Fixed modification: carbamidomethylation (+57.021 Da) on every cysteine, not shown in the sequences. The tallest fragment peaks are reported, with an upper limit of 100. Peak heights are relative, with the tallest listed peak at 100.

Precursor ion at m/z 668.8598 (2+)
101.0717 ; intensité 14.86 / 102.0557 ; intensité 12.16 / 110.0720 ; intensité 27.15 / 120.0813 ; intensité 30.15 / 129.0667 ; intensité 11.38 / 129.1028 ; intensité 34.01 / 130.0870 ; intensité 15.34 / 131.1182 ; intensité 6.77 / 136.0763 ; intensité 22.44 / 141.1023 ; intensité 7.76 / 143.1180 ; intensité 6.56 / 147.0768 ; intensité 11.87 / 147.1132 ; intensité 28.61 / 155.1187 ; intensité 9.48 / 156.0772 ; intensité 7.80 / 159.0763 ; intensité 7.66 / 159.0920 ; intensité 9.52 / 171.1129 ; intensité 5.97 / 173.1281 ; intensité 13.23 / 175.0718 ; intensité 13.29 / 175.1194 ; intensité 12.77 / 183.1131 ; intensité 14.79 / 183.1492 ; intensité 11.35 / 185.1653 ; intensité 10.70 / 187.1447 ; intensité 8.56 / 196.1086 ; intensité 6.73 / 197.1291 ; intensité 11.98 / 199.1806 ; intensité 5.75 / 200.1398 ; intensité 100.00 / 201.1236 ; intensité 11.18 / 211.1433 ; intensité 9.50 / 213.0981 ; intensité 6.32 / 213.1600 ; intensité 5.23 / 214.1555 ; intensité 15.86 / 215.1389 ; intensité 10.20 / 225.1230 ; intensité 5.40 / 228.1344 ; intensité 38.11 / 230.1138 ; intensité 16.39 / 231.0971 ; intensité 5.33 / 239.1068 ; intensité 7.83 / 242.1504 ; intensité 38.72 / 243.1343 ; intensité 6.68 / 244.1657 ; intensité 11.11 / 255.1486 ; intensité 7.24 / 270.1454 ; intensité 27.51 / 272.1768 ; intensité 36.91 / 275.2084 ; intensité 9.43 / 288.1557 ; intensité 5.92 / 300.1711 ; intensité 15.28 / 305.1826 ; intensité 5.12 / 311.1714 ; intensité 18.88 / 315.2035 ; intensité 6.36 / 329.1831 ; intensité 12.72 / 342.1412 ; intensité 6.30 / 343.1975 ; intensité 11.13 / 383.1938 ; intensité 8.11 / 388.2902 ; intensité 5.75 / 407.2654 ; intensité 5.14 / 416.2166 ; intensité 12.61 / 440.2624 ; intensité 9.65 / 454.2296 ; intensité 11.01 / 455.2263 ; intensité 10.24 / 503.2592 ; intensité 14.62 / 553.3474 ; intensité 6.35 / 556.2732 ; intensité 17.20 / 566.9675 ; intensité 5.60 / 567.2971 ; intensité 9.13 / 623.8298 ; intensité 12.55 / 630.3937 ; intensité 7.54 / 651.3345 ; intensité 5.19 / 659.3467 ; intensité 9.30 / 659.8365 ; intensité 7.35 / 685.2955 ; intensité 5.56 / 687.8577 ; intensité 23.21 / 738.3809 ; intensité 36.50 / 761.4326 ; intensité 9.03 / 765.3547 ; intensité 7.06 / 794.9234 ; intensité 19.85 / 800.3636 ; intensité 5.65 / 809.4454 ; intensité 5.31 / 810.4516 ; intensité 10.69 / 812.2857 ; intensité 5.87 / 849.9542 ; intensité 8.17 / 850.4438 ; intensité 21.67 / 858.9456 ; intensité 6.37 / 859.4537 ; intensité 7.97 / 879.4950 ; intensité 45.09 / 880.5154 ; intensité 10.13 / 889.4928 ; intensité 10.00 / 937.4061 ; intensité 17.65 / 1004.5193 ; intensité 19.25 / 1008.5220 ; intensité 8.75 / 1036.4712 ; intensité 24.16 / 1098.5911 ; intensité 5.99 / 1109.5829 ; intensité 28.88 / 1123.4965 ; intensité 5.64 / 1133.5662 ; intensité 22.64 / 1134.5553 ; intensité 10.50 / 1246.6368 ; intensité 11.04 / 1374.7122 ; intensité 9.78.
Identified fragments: 156.0772: y1 +H | 213.0981: y2 +G | 342.1412: y3 +E | 455.2263: y4 +L | 556.2732: y5 +T | 879.4950: y8 +PII | 1109.5829: y10 +TE | 228.1344: b2 +NI | 329.1831: b3 +T | 311.1714: b3-H2O | 651.3345: b6-NH3 | 200.1398: a2 | 102.0557: E immonium | 110.0720: H immonium
Best match: NITEPIITLEGH
Match confidence: 0.99
Molecular formula: C59H97N15O20 | Monoisotopic mass: 1335.7034 Da | Precursor mass error: +1.2 ppm | Matched intensity: 24% | Protein: Coronin-6 (CORO6, Q6QEF8) | Protein positions: 119-130 | Neutral mass: 1335.705 Da | Termini: one end was not made by the enzyme | Order not fixed by the main ion series: N1-I2, P5-I7

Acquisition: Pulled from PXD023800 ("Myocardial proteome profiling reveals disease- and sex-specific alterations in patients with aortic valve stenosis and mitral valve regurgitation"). The sample analysed here came from Homo sapiens. Sample details: run type: pooled QC; method: Q Exactive HF-X, label-free data-dependent acquisition, unfractionated. Digest: trypsin. The experiment used HCD for fragmentation.